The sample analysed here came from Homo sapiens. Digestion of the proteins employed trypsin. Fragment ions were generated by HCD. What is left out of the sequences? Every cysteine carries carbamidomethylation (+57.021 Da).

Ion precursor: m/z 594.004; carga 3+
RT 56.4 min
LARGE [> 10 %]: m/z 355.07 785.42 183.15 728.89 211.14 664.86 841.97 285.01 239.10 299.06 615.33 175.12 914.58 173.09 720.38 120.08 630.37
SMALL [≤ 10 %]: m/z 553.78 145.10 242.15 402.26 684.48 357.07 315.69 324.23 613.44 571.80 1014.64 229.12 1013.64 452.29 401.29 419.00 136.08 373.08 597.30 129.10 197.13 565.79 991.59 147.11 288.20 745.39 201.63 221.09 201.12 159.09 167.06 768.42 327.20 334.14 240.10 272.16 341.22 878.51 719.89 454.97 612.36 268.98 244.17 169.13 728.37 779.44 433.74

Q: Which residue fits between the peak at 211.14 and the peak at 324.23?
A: For a gap of 113.09, the match is leucine or isoleucine (L/I), with residue mass 113.08.

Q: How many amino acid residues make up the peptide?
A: Length: 15 residues.

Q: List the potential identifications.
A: PLLQVVQAWDLDARR (high)

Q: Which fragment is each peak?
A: imm W = 159.09, y1 = 175.12, a2 = 183.15, int. DL-CO = 201.12, y3 2+ = 201.63, b2 = 211.14, int. DL = 229.12, int. LQ = 242.15, y5 2+ = 315.69, b3 = 324.23, int. QVV = 327.20, int. LQV = 341.22, y3 = 402.26, b4 = 452.29, y9 2+ = 565.79, y5-H2O = 612.36, y10 2+ = 615.33, y5 = 630.37, y11 2+ = 664.86, y12-H2O 2+ = 719.89, y12-NH3 2+ = 720.38, y6-NH3 = 728.37, y12 2+ = 728.89, y6 = 745.39, y13 2+ = 785.42, y14 2+ = 841.97

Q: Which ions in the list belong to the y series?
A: y1, y3, y5, y6, y9, y10, y11, y12, y13 and y14.